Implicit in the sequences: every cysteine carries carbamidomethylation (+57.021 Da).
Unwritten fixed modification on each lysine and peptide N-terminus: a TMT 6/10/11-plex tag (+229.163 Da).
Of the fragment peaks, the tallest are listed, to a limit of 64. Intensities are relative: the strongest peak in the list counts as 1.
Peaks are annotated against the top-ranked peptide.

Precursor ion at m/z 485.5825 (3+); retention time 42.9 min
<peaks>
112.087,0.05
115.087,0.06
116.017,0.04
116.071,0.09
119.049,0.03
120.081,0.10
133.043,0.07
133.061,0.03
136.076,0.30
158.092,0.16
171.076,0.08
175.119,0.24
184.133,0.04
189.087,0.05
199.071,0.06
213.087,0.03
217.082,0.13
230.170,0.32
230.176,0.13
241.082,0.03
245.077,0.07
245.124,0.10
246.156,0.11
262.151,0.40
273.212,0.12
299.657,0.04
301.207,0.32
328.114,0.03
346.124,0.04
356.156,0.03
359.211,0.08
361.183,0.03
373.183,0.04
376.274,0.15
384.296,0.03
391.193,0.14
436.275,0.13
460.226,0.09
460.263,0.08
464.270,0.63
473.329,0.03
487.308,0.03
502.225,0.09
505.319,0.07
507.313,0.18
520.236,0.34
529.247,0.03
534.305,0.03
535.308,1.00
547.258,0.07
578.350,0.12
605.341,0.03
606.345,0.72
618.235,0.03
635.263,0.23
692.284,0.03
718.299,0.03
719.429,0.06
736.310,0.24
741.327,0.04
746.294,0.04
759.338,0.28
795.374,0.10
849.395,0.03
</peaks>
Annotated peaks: 175.119 = y1; 262.151 = y2; 391.193 = y3; 520.236 = y4; 635.263 = y5; 736.310 = y6; 849.395 = y7; 301.207 = b1; 464.270 = b2; 535.308 = b3; 606.345 = b4; 719.429 = b5; 158.092 = y1-NH3; 245.124 = y2-NH3; 373.183 = y3-H2O; 502.225 = y4-H2O; 618.235 = y5-NH3; 718.299 = y6-H2O; 273.212 = a1; 436.275 = a2; 507.313 = a3; 578.350 = a4; 189.087 = internal TD-CO; 199.071 = internal TD-H2O; 217.082 = internal TD; 245.077 = internal DE; 328.114 = internal TDE-H2O; 346.124 = internal TDE; 112.087 = immonium R-NH3; 136.076 = immonium Y; 230.170 = tag ion
Putative peptide: AYAALTDEESR 99%
PTMs: only the fixed ones | Formula: C59[13C]4H100N15[15N]O23 | Precursor error: +0.3 ppm | Intensity explained: 75% | Bond coverage: 10 of 10 | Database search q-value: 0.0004 | Protein: Translocation protein SEC63 homolog (SEC63, Q9UGP8) | Protein positions: 148-158 | Order taken from the database: none

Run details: Sample source (organism): Homo sapiens. Recorded for this sample: run type: fraction series; material: cells; fraction: 1. Proteolytic enzyme: trypsin. The instrument in this experiment was Q Exactive HF; ions were fragmented by HCD.